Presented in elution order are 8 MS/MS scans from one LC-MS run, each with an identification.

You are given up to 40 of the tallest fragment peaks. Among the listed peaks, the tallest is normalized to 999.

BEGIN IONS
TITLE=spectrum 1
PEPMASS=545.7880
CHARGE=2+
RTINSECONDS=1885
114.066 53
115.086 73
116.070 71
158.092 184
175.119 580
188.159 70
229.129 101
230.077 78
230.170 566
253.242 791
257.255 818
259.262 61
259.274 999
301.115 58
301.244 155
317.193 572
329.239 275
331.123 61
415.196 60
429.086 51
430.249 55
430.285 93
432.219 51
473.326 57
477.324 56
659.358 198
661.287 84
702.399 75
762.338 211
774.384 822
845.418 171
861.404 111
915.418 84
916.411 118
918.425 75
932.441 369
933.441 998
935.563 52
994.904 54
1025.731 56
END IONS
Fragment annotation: 175.12 y1+ +R | 317.19 y3+ +AA | 432.22 y4+ +D | 661.29 y6+ +DN | 762.34 y7+ +T | 329.24 b1+ +(+229.16)-V | 430.29 b2+ +T | 659.36 b4+ +DN | 774.38 b5+ +D | 845.42 b6+ +A | 158.09 y1-NH3+ | 229.13 y2-NH3+ | 415.20 y4-NH3+ | 301.24 a1+ | 301.12 internal NDA | 331.12 internal TDN | 230.17 intact tag
Peptide: (+229.16)-VTDNDAAR (0.99)
Precursor error: -0.3 ppm; Bond coverage: 6 of 7; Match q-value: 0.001; Residues whose order the peaks leave open: D3-N4

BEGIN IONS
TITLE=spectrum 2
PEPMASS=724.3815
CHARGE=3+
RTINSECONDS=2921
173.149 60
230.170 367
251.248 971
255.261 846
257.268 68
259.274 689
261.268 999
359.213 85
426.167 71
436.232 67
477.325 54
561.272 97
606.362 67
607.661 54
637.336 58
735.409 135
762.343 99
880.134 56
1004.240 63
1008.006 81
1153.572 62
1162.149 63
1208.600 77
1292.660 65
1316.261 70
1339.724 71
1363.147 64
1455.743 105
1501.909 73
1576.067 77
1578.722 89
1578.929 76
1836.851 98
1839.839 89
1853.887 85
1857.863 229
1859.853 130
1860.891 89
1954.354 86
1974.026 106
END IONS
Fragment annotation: 477.33 y2+ +TK(+229.16) | 606.36 y3+ +E | 735.41 y4+ +E | 359.21 b1+ +(+229.16)-E | 561.27 b3+ +SD | 762.34 b5+ +SN | 230.17 intact tag
Peptide: (+229.16)-ESDSNTESK(+229.16)EETK(+229.16) (0.90)
Precursor error: +0.8 ppm; Bond coverage: 6 of 12; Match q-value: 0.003; Residues whose order the peaks leave open: S2-D3, S4-N5, T6-K9, T12-K13

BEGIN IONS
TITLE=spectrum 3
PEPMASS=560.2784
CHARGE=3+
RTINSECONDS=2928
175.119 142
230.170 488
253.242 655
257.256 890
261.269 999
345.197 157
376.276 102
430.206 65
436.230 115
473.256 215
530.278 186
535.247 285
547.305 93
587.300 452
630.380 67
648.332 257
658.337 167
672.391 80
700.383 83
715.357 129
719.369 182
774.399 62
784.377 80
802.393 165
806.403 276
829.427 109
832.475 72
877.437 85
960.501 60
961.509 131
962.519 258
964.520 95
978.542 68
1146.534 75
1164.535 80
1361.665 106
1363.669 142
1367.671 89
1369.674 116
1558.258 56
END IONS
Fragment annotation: 175.12 y1+ +R | 535.25 y5+ | 648.33 y6+ +L | 719.37 y7+ +A | 806.40 y8+ +S | 877.44 y9+ +A | 345.20 b1+ +(+229.16)-D | 473.26 b2+ +Q | 530.28 b3+ +G | 658.34 b4+ +Q | 715.36 b5+ +G | 802.39 b6+ +S | 430.21 y4-H2O+ | 784.38 b6-H2O+ | 774.40 a6+ | 230.17 intact tag
Peptide: (+229.16)-DQGQGSASALSSGER (0.99)
Precursor error: +0.8 ppm; Bond coverage: 11 of 14; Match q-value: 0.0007; Residues whose order the peaks leave open: S11-E14

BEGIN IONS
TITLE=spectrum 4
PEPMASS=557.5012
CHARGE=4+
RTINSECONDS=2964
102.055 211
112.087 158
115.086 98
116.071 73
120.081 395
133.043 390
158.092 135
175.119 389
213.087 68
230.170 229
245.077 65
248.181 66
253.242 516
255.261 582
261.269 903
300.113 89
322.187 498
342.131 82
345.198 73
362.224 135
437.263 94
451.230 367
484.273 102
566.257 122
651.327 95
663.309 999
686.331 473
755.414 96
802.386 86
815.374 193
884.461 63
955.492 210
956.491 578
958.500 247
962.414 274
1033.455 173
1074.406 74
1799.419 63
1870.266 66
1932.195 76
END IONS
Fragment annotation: 175.12 y1+ +R | 322.19 y2+ +F | 451.23 y3+ +E | 566.26 y4+ +D | 663.31 y5+ +P | 345.20 b1+ +(+229.16)-D | 158.09 y1-NH3+ | 802.39 y6-NH3+ | 962.41 y7-NH3+ | 1033.46 y8-NH3+ | 484.27 b2-NH3+ | 686.33 b4-NH3+ | 815.37 b5-NH3+ | 213.09 internal PD | 245.08 internal DE | 342.13 internal PDE | 102.06 E immonium | 112.09 R-NH3 immonium | 120.08 F immonium | 133.04 C(cam) immonium | 230.17 intact tag
Peptide: (+229.16)-DRSDEANC(+57.02)AC(+57.02)RPDEFR (0.90)
Precursor error: +0.5 ppm; Bond coverage: 6 of 15; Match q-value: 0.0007; Residues whose order the peaks leave open: R2-R11

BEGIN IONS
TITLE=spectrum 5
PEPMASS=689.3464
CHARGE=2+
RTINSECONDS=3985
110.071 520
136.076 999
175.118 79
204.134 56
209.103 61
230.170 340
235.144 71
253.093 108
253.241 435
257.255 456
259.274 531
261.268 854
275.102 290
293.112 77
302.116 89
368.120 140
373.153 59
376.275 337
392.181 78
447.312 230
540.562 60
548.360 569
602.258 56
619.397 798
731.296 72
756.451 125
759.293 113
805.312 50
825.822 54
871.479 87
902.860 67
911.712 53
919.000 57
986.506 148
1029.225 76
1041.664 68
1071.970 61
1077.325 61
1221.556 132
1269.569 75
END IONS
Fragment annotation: 376.28 y1+ +K(+229.16) | 447.31 y2+ +A | 548.36 y3+ +T | 619.40 y4+ +A | 756.45 y5+ +H | 871.48 y6+ +D | 986.51 y7+ +D | 293.11 b2+ +(+42.01)-SY | 392.18 b3+ +V | 759.29 b6+ +DDH | 275.10 b2-H2O+ | 731.30 a6+ | 209.10 internal HA | 253.09 internal DH | 368.12 internal DDH | 110.07 H immonium | 136.08 Y immonium | 230.17 intact tag
Peptide: (+42.01)-SYVDDHATAK(+229.16) (0.99)
Precursor error: +0.5 ppm; Bond coverage: 8 of 9; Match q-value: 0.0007; Residues whose order the peaks leave open: S1-Y2

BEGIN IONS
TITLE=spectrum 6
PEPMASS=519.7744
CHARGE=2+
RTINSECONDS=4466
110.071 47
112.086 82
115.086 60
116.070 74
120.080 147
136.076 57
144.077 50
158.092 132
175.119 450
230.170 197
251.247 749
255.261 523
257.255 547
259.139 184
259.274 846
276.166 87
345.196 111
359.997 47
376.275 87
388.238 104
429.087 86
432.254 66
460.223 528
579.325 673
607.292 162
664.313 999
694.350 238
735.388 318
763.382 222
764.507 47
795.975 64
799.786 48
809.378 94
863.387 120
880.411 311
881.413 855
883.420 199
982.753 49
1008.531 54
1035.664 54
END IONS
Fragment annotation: 175.12 y1+ +R | 276.17 y2+ +T | 432.25 y4+ +GV | 579.33 y5+ +F | 694.35 y6+ +D | 345.20 b1+ +(+229.16)-D | 460.22 b2+ +D | 607.29 b3+ +F | 664.31 b4+ +G | 763.38 b5+ +V | 158.09 y1-NH3+ | 259.14 y2-NH3+ | 735.39 a5+ | 112.09 R-NH3 immonium | 120.08 F immonium | 230.17 intact tag
Peptide: (+229.16)-DDFGVTR (0.99)
Precursor error: -0.2 ppm; Bond coverage: 6 of 6; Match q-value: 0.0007; Residues whose order the peaks leave open: none

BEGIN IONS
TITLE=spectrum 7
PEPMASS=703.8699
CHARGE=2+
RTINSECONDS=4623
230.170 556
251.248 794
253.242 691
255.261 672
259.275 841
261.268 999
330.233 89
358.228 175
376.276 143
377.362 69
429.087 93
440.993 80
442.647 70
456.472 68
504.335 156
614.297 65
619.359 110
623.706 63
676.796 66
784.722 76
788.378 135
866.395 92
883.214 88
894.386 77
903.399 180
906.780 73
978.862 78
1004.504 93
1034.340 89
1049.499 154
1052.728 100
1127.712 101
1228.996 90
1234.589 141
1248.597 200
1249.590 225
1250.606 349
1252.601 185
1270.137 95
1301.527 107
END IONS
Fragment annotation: 376.28 y1+ +K(+229.16) | 504.34 y2+ +Q | 619.36 y3+ +D | 1049.50 y6+ +WED | 358.23 b1+ +(+229.16)-Q | 788.38 b4+ +WED | 903.40 b5+ +D | 330.23 a1+ | 230.17 intact tag
Peptide: (+229.16)-QWEDDQK(+229.16) (0.90)
Precursor error: +0.6 ppm; Bond coverage: 4 of 6; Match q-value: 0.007; Residues whose order the peaks leave open: W2-D4

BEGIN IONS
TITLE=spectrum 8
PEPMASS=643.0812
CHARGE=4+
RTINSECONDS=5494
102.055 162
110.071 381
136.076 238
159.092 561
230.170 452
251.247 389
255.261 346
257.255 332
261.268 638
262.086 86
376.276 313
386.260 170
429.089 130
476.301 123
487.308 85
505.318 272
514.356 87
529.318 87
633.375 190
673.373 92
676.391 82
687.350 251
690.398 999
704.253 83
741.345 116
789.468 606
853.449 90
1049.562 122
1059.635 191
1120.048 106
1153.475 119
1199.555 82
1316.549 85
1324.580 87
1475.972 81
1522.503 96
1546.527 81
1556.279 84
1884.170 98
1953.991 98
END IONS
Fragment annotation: 376.28 y1+ +K(+229.16) | 505.32 y2+ +E | 633.38 y3+ +Q | 690.40 y4+ +G | 789.47 y5+ +V | 687.35 b5+ | 741.35 b12++ | 487.31 y2-H2O+ | 673.37 y4-NH3+ | 102.06 E immonium | 110.07 H immonium | 159.09 W immonium | 230.17 intact tag
Peptide: (+229.16)-GEGVDEGRGEHEWIVGQEK(+229.16) (0.90)
Precursor error: -0.7 ppm; Bond coverage: 7 of 18; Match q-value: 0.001; Residues whose order the peaks leave open: G1-D5, E6-E12, W13-I14

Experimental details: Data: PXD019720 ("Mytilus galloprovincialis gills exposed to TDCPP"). The sample was taken from Mytilus galloprovincialis. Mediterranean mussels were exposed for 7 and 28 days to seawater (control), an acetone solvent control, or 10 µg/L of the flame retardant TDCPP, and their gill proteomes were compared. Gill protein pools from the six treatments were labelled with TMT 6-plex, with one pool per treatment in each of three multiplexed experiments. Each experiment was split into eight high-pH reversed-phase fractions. Sample conditions: run type: fraction series; material: gills; mixed conditions: control, solvent control (acetone) and TDCPP 10 µg/L at 7 and 28 days; extract: high pH reversed-phase peptide fraction; fraction: fraction 1. The digestion used trypsin. The experiment used LTQ Orbitrap Elite as its mass spectrometer.